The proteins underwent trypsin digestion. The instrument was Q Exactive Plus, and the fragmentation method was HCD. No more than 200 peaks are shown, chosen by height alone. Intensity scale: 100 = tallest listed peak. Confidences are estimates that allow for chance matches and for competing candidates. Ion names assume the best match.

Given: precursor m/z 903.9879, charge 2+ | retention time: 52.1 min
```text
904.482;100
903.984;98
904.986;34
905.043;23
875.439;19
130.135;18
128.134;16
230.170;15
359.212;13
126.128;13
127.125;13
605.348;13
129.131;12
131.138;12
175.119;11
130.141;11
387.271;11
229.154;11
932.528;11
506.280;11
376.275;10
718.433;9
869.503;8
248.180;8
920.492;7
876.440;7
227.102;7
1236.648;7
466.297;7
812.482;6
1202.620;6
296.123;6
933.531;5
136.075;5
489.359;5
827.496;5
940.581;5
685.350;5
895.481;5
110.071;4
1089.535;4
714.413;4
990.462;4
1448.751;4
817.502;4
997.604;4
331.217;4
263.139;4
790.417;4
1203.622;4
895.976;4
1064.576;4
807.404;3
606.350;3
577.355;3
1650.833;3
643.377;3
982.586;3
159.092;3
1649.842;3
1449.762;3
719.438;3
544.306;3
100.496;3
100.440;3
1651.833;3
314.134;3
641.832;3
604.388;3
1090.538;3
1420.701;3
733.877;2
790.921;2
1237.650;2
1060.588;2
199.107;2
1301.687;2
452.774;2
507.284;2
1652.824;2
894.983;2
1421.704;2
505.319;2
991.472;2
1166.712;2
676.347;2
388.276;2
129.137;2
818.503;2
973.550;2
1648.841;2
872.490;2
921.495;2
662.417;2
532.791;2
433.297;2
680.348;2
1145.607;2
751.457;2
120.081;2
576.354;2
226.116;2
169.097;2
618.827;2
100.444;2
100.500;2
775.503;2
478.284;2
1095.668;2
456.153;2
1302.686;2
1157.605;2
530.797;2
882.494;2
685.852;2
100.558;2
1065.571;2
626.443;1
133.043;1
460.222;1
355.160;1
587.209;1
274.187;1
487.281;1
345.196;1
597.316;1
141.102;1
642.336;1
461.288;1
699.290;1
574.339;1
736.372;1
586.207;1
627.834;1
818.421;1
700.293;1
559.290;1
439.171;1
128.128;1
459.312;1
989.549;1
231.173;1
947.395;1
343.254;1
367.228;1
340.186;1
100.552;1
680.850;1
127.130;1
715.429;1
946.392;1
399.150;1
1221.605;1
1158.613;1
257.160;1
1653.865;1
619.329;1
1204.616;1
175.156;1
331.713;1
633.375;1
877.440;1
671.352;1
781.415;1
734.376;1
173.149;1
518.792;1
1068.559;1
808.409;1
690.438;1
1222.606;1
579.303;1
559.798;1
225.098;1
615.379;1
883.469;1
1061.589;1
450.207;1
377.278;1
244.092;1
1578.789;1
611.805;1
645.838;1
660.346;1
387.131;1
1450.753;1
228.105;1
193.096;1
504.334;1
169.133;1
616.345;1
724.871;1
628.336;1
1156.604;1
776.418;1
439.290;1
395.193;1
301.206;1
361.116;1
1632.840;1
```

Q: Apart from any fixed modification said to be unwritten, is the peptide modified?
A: Yes, list a TMT 6/10/11-plex tag on the N-terminus.

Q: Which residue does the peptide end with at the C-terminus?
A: Arginine [R].

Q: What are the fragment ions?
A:
mz,ion
175.119,y1
274.187,y2
387.271,y3
616.345,y5
818.421,y7
875.439,y8
990.462,y9
1089.535,y10
1202.620,y11
1301.687,y12
1448.751,y13
359.212,b1
506.280,b2
605.348,b3
718.433,b4
817.502,b5
932.528,b6
989.549,b7
1060.588,b8
1420.701,b11
1632.840,b13
257.160,y2-NH3
331.217,a1
478.284,a2
577.355,a3
690.438,a4
894.983,precursor-H2O²⁺
903.984,precursor²⁺
244.092,int(DGA)
361.116,int(MND)
120.081,Imm-F
230.170,whole tag
126.128,reporter
127.125,reporter
127.130,reporter
128.128,reporter
128.134,reporter
129.131,reporter
129.137,reporter
130.135,reporter
130.141,reporter
131.138,reporter
231.173,whole tag iso1
388.276,y3 iso1
507.284,b2 iso1
606.350,b3 iso1
719.438,b4 iso1
818.503,b5 iso1
876.440,y8 iso1
877.440,y8 iso2
904.482,precursor²⁺ iso1
904.986,precursor²⁺ iso2
933.531,b6 iso1
991.472,y9 iso1
1061.589,b8 iso1
1090.538,y10 iso1
1203.622,y11 iso1
1204.616,y11 iso2
1302.686,y12 iso1
1421.704,b11 iso1
1449.762,y13 iso1

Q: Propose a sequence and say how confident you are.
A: (+229.16)-EFVIVDGAMNDLVR (prob. 99%)